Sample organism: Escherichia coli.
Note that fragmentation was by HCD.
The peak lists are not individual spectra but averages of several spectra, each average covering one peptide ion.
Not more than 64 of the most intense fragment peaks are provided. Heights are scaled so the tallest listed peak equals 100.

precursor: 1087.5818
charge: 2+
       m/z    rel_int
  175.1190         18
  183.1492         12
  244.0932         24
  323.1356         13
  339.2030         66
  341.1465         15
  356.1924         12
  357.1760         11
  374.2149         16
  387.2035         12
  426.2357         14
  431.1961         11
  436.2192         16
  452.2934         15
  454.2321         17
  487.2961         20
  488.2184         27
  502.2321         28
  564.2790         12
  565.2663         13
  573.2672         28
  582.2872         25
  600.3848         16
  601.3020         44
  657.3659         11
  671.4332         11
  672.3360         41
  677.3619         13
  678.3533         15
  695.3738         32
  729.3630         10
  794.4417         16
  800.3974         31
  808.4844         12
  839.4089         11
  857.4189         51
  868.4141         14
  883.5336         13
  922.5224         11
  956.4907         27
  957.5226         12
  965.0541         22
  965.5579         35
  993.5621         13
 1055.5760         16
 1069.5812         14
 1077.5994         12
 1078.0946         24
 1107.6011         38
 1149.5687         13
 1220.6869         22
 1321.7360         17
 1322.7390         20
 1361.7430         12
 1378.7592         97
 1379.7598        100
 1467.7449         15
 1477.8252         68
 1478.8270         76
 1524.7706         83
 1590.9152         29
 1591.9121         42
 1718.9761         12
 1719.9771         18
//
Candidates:
1. ENPLQ(deam)IVGTIN(deam)ANHALLAQR: tentative
2. EN(deam)PLQIVGTIN(deam)ANHALLAQR: speculative
The peaks do not settle the modification site.
Species: Escherichia coli
Fragment ions (first sequence): 175.1190 (y(1)), 374.2149 (y(3)), 487.2961 (y(4)), 600.3848 (y(5)), 671.4332 (y(6)), 808.4844 (y(7)), 922.5224 (y(8)), 993.5621 (y(9)), 1322.7390 (y(12)), 1379.7598 (y(13)), 1478.8270 (y(14)), 1591.9121 (y(15)), 244.0932 (b(2)), 341.1465 (b(3)), 454.2321 (b(4)), 1361.7430 (y(13)-H2O), 957.5226 (y(18)-NH3^2), 323.1356 (b(3)-H2O), 436.2192 (b(4)-H2O), 565.2663 (b(5)-H2O), 678.3533 (b(6)-H2O), 426.2357 (a(4))